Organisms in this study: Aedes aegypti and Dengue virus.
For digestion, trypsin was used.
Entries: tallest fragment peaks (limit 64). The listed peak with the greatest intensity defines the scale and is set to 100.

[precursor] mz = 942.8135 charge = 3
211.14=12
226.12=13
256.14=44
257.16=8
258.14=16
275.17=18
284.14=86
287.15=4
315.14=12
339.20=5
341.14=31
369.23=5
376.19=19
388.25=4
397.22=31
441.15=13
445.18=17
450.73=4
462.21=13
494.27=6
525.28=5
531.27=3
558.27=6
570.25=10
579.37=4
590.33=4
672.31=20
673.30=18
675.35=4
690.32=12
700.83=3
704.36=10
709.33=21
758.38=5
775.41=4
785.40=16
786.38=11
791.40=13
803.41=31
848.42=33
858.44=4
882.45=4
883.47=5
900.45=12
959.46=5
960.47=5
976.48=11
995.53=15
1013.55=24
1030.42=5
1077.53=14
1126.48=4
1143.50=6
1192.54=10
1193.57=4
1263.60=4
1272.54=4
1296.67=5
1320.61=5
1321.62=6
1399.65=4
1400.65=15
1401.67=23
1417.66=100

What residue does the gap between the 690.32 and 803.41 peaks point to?
That is a gap of 113.09, so it matches leucine or isoleucine (L/I) (residue mass 113.08).

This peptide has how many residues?
24 amino acid residues.

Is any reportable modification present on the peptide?
The answer is yes: oxidation on W21.

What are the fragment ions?
int LP (211.14), int PGA (226.12), int PW-CO (256.14), y2-H2O (257.16), y2-NH3 (258.14), y2 (275.17), int PW (284.14), a2 (287.15), b2 (315.14), int LPGA (339.20), int PGAD (341.14), int FLD (376.19), y3 (388.25), int LPW (397.22), b3-NH3 (445.18), b3 (462.21), int PLPW (494.27), b4-NH3 (558.27), int PGADTQ (570.25), y4 (590.33), b5-H2O (672.31), b5-NH3 (673.30), b5 (690.32), y13-NH3++ (700.83), y5 (704.36), y13++ (709.33), a6 (775.41), b6-H2O (785.40), b6-NH3 (786.38), y6 (791.40), b6 (803.41), y7 (848.42), b7-H2O (882.45), b7 (900.45), y8-NH3 (959.46), y8-NH3 M+1 (960.47), y8 (976.48), b8-H2O (995.53), b8 (1013.55), y9 (1077.53), y10 (1192.54), y11 (1263.60), b10 (1296.67), y12 (1320.61), y12 M+1 (1321.62), y13-H2O (1399.65), y13-NH3 (1400.65), y13 (1417.66)

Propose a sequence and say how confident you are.
QWFLDLPLPWLPGADTQGSNW[Oxidation]IQK
Estimated confidence: fairly confident

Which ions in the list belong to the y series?
y2, y3, y4, y5, y6, y7, y8, y9, y10, y11, y12 and y13.